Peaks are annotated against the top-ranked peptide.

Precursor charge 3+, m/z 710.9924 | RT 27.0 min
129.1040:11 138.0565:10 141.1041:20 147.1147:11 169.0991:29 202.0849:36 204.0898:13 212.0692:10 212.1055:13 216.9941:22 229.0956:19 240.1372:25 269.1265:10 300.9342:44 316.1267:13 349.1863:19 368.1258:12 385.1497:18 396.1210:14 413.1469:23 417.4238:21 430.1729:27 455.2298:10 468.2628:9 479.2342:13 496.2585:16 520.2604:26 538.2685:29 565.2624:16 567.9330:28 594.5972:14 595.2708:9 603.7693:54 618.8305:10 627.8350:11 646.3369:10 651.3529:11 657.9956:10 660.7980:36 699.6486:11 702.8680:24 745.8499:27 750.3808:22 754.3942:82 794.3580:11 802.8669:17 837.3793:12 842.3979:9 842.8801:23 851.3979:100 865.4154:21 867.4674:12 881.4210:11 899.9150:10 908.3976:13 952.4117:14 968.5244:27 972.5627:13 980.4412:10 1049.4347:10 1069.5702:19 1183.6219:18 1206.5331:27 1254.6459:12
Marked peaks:
mz,ion
349.1863,y3 +SSR
565.2624,y5 +TD
750.3808,y7 +GK
865.4154,y8 +N[Deamidated]
980.4412,y9 +D
1206.5331,y11 +PE
603.7693,y11^2
660.7980,y12^2 +N
745.8499,y14^2 +GL
802.8669,y15^2 +N
851.3979,y16^2 +P
202.0849,b2 +SN
316.1267,b3 +N
430.1729,b4 +N
842.3979,y16-H2O^2
842.8801,y16-NH3^2
899.9150,y17-NH3^2
413.1469,b4-NH3
794.3580,b8-NH3
908.3976,b9-NH3
269.1265,PNG internal
496.2585,PNGLN internal
Top hit: SNNNPNGLNPEDN[Deamidated]GKTDSSR
Certainty: almost certain
Other contenders: n/a
Formula: C82H131N29O38 | Backbone bonds with an ion: 12 of 19 | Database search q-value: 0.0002

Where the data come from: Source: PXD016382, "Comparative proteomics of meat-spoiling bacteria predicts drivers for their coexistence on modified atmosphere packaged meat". Conditions of this sample: material: bacterial cells; medium: meat simulation medium; time: exponential growth phase. Enzyme: trypsin. Instrument and fragmentation method: Q Exactive HF-X, HCD.